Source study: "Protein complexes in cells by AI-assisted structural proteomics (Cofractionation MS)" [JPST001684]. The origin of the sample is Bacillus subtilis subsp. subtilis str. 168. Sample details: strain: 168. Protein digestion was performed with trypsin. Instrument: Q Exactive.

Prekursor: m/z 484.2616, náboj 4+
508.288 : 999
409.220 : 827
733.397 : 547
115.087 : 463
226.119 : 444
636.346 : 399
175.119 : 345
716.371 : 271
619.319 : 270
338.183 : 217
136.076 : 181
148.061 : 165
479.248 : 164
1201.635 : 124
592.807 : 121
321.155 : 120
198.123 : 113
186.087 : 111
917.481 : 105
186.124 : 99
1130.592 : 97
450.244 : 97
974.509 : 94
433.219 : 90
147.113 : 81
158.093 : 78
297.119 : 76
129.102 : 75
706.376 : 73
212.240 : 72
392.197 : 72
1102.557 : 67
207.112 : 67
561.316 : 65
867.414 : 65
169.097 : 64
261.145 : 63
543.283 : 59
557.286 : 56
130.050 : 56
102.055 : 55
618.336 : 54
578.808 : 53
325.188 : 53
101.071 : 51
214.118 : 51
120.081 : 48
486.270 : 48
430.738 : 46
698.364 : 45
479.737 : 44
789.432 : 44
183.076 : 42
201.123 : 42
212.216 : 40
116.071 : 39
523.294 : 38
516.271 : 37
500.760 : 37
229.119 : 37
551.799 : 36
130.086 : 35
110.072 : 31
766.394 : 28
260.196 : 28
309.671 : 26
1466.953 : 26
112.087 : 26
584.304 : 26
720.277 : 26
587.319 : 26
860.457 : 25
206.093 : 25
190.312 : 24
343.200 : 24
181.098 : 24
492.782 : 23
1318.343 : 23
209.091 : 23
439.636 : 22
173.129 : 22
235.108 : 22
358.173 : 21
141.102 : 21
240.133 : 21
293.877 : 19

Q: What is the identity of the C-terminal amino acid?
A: Arginine, written R.

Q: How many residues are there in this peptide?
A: It contains 17 residues.

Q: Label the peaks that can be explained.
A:
175.12 y1 +R
338.18 y2 +Y
409.22 y3 +A
508.29 y4 +V
636.35 y5 +Q
733.40 y6 +P
433.22 b3 +REF
561.32 b4 +K
789.43 b6 +VE
860.46 b7 +A
430.74 b7^2
974.51 b8 +N
1130.59 b10 +VG
1201.64 b11 +A
587.32 b16^3
158.09 y1-17
321.16 y2-17
392.20 y3-17
619.32 y5-17
716.37 y6-17
479.25 b8-17^2
557.29 b10-17^2
592.81 b11-17^2
141.10 int(AP-28)
169.10 int(AP)
186.09 int(AN)
186.12 int(NV-28)
198.12 int(PQ-28)
201.12 int(VE-28)
207.11 int(AY-28)
214.12 int(NV)
226.12 int(PQ)
229.12 int(VE)
235.11 int(AY)
325.19 int(PQV)
101.07 imm(Q)
102.06 imm(E)
112.09 imm(R-17)
120.08 imm(F)
136.08 imm(Y)

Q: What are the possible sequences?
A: REFKVEANVGAPQVAYR (secure)

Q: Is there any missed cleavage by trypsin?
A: It contains 2, located after R1 and K4.

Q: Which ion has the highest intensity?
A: Peak m/z 508.288 -> y4: the last 4 residues (VAYR), charge 1+.